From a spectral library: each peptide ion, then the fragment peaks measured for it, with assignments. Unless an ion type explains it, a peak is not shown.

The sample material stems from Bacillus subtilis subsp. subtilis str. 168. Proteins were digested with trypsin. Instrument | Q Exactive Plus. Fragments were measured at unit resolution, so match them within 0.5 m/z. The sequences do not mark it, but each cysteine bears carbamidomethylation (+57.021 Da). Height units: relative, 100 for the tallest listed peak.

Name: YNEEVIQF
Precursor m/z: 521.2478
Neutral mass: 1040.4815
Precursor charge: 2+
#mz	Relative	Annotation
166.07	7	y1
294.16	15	y2
389.19	9	b3-H2O or y3-H2O
407.28	20	y3
635.12	100	y5 or b5
748.27	52	b6
876.29	47	b7
Confidence: 90%